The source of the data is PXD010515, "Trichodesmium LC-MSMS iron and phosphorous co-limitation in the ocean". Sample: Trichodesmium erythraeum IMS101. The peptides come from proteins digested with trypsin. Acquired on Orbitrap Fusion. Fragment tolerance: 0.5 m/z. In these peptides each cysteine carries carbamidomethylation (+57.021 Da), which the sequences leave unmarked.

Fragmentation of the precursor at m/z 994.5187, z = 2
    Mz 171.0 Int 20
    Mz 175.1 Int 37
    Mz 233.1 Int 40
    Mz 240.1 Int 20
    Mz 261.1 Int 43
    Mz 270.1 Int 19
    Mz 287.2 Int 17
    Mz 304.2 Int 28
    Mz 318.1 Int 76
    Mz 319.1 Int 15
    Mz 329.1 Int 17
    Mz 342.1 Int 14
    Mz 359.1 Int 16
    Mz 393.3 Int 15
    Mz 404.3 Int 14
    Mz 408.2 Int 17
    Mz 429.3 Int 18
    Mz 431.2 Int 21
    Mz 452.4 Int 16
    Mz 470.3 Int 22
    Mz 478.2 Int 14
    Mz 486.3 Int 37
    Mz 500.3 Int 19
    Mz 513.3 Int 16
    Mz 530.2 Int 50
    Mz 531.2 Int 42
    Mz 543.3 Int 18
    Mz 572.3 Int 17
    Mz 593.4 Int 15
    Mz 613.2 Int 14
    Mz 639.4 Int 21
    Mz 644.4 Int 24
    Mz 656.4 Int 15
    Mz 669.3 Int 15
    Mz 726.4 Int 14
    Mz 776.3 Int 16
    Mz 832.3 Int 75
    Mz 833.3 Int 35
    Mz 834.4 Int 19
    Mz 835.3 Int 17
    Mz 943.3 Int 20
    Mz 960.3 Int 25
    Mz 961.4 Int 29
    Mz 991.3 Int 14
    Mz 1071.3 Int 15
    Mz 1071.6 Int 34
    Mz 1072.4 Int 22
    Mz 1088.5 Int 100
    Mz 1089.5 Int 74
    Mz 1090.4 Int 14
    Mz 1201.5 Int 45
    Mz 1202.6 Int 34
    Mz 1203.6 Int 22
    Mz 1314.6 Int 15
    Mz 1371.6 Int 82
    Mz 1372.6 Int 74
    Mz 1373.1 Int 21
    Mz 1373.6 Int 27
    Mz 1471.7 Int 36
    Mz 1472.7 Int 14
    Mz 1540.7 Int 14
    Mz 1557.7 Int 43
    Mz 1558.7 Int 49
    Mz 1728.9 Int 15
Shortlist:
1) FLGLSVGLIQQGMNPEER	confident
Modifications: none | Matched intensity: 57% | Cleavages seen: 13 of 17 | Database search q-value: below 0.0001 | Protein match: Protein translocase subunit SecA (secA, Q10VW7) | Organism: Trichodesmium erythraeum
Peak identities: 175.1 -> y1, 233.1 -> a2, 261.1 -> b2, 304.2 -> y2, 318.1 -> b3, 431.2 -> b4, 500.3 -> b5-H2O, 530.2 -> y4, 644.4 -> y5, 656.4 -> b7-H2O, 832.3 -> y7, 833.3 -> y7 isotope, 943.3 -> y8-NH3, 960.3 -> y8, 1088.5 -> y9, 1089.5 -> y9 isotope, 1201.5 -> y10, 1202.6 -> y10 isotope, 1314.6 -> y11, 1371.6 -> y12, 1372.6 -> y12 isotope, 1540.7 -> y14-NH3, 1557.7 -> y14, 1558.7 -> y14 isotope